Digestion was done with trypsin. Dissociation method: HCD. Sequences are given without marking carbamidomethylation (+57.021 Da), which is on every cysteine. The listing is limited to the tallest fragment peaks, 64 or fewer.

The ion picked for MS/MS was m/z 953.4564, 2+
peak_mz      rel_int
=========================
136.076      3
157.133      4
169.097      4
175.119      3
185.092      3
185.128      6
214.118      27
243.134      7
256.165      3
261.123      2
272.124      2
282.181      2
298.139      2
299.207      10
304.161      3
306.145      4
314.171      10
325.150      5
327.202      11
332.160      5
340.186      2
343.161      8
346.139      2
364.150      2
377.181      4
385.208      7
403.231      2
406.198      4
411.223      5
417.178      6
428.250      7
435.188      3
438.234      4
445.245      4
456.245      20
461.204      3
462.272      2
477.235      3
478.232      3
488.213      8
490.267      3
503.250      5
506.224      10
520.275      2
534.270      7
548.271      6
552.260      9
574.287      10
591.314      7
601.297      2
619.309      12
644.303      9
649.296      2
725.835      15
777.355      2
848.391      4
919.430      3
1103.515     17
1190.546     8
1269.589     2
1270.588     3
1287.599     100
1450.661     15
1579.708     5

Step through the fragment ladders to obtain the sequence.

Precursor at m/z 953.4564 and 2+, hence neutral mass 1904.898 Da.

Stepping through the y ions from the C-terminus, beginning from water plus a proton (19.018):
y1 175.119: +156.101 = R
y2 304.161: +129.042 = E
y3 403.231: +99.070 = V
y4 534.270: +131.039 = M
y5 649.296: +115.026 = D
y6 777.355: +128.059 = Q
y7 848.391: +71.036 = A
y8 919.430: +71.039 = A
y10 1103.515: +184.085 = a gap (could be P + S, in either order)
y11 1190.546: +87.031 = S
y12 1287.599: +97.053 = P
y13 1450.661: +163.062 = Y
y14 1579.708: +129.047 = possibly E
Step from the last y ion to MH+: 326.20 = an unassigned stretch

Series: b; read from: N-terminus; start: a proton (1.007):
b? 214.118: +213.111 = a gap (could be G + R, or N + V, in either order)
b? 327.202: +113.084 = L/I
b? 456.245: +129.043 = possibly E
b? 619.309: +163.064 = Y

What the steps support is {213.111}L{129.043}YPS{184.085}AAQDMVER; they leave the rest open. Leu and Ile weigh the same, so both are written L.

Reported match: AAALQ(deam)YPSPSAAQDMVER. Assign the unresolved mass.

The gap of 213.111 is AAA, calculated 213.111.
The gap of 129.043 is Q(deam), calculated 129.043.
The gap of 184.085 is PS, calculated 184.085.
Peptide mass: 1904.894 Da (calculated).

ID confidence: secure, 99%
Interpreted peaks:
mz,ion
1287.60,y12
214.12,b3
456.25,b5
1103.52,y10
1450.66,y13
725.84,y13^2+
619.31,b6
327.20,b4
299.21,a4
314.17,ALQ(deam) internal
644.30,y12^2+
552.26,y10^2+
343.16,SPSA internal
1190.55,y11
243.13,LQ(deam) internal
428.25,a5
591.31,a6
385.21,AALQ(deam) internal
534.27,y4
185.13,AL internal
503.25,LQ(deam)YP internal
1579.71,y14
848.39,y7
406.20,LQ(deam)Y internal
157.13,AL-28 internal
438.23,b5-18
175.12,y1
477.24,ALQ(deam)Y internal
185.09,PS internal
256.17,AAL internal
304.16,y2
1270.59,y12-18 isotope
919.43,y8
136.08,immonium Y
1269.59,y12-18
261.12,YP internal
777.36,y6
649.30,y5
403.23,y3
601.30,b6-18
272.12,SPS internal